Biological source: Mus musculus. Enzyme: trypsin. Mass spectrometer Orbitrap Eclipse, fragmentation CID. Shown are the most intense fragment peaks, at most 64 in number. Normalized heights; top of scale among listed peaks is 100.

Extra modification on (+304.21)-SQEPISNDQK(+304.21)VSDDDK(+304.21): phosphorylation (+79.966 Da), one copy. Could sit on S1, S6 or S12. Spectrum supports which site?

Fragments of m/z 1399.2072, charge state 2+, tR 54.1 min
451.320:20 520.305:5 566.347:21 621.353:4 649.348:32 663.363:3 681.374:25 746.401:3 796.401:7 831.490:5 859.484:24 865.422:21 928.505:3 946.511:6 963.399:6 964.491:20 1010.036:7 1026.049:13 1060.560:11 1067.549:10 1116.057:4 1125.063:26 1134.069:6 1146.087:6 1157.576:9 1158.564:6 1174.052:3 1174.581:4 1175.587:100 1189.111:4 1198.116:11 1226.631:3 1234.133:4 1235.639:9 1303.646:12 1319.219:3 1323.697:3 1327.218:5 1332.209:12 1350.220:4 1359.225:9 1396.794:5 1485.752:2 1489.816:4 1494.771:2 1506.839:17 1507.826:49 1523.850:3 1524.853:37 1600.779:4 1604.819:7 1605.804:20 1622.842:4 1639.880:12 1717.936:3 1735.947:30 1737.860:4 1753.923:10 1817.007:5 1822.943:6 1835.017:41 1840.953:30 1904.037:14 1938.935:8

b8 at 1175.587, b10 at 1735.947 and b11 at 1835.017 can be explained by S12 but not by S6. S12 fits b3 at 649.348, b8 at 1175.587 and b11 at 1835.017; the alternative, S1, fails to. S12 is the site: (+304.21)-SQEPISNDQK(+304.21)VS(+79.97)DDDK(+304.21).

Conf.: 99%
Peaks accounted for: y1 = 451.320; b2 = 520.305; y2 = 566.347; a3 = 621.353; b3 = 649.348; y3-H2O = 663.363; y3 = 681.374; b4 = 746.401; y4 = 796.401; a5 = 831.490; b5 = 859.484; y5-H3PO4 = 865.422; b6-H2O = 928.505; b6 = 946.511; y5 = 963.399; y6-H3PO4 = 964.491; b13-H3PO4^2 = 1010.036; y13-H3PO4^2 = 1026.049; b7 = 1060.560; b14-H3PO4^2 = 1067.549; b15-H3PO4^2 = 1125.063; b8-H2O = 1157.576; b8-NH3 = 1158.564; b15^2 = 1174.052; b8 = 1175.587; b9 = 1303.646; prec-H3PO4^2 = 1350.220; y7-H3PO4 = 1396.794; y7 = 1494.771; y8-H3PO4 = 1524.853; y8-H2O = 1604.819; y8-NH3 = 1605.804; y8 = 1622.842; y9-H3PO4 = 1639.880; b10-H2O = 1717.936; b10 = 1735.947; y9 = 1737.860; y10-H3PO4 = 1753.923; b11-H2O = 1817.007; b11 = 1835.017; y11-H3PO4 = 1840.953; b12-H3PO4 = 1904.037; y11 = 1938.935